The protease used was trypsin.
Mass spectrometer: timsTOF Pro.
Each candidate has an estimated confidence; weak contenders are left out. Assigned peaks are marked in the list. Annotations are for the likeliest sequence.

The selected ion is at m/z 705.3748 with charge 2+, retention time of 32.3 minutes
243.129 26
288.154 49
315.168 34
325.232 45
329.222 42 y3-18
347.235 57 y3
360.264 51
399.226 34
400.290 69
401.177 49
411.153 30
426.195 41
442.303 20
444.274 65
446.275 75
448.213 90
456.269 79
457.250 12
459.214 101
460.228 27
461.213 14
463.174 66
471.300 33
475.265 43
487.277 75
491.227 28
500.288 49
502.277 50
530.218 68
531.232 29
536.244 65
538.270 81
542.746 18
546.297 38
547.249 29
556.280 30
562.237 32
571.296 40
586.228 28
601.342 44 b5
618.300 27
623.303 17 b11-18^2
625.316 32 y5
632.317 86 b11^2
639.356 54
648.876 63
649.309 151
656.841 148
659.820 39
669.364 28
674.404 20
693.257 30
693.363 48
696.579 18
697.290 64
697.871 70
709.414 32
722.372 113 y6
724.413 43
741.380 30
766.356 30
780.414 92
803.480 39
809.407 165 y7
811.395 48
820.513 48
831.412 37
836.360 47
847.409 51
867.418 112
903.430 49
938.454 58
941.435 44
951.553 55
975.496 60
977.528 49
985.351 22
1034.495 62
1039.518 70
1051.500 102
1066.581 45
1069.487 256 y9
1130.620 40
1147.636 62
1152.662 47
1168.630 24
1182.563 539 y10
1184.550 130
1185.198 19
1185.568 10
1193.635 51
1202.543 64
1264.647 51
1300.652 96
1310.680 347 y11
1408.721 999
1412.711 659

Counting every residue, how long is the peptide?
Length: 12 residues.

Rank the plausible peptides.
VKLEMSPYDLSK
Conf.: secure

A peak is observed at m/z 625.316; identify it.
Ion y5 is the peak at m/z 625.316: the last 5 residues (YDLSK), charge 1+.

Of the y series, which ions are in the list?
y3, y5, y6, y7, y9, y10 and y11.

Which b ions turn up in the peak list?
b5 and b11.